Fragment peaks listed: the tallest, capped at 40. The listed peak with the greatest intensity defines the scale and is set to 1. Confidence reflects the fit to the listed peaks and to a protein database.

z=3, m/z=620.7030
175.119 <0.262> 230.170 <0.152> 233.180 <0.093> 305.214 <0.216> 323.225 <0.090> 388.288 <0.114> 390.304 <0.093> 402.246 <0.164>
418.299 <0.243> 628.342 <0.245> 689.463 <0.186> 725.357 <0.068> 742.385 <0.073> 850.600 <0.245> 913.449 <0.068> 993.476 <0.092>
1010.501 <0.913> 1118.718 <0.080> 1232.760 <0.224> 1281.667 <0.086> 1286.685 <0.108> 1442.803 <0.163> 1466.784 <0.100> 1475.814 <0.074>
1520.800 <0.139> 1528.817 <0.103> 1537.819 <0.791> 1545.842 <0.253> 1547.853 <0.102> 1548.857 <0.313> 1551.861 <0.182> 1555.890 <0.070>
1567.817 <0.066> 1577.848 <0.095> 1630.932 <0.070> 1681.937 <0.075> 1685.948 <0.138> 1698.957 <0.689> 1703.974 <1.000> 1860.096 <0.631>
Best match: (+304.21)-LK(+304.21)PGNNPENIR
Confidence: confident, 99%
Elemental formula: C69[13C]14H140N20[15N]4O23
Calculated monoisotopic mass: 1859.0874 Da
Mass error: -0.1 ppm
Intensity explained: 43%
Bond coverage: 7 of 10
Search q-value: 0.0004
Source protein: Protein ADP-ribosylarginine hydrolase-like protein 1 isoform X1 (ADPRHL1, A0A9F5MPV3)
Protein positions: 1492-1502
Protein's organism: Python bivittatus
Observed mass: 1859.087 Da
Order not shown by the fragments: G4-N5, P7-E8, N9-I10
Fragment assignments:
175.119 → y1 +R
402.246 → y3 +NI
628.342 → y5 +PE
742.385 → y6 +N
913.449 → y8 +GN
1010.501 → y9 +P
1442.803 → y10 +K(+304.21)
418.299 → b1 +(+304.21)-L
850.600 → b2 +K(+304.21)
1118.718 → b5 +PGN
1232.760 → b6 +N
725.357 → y6-17
993.476 → y9-17
390.304 → a1
1860.096 → parent
305.214 → whole tag

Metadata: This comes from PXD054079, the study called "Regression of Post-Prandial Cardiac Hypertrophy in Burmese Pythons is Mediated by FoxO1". Sampled organism(s): Python bivittatus. Protein digestion was performed with trypsin. Which instrument? Q Exactive HF-X. Fragment peaks have been charge-reduced to 1+ wherever their charge could be determined.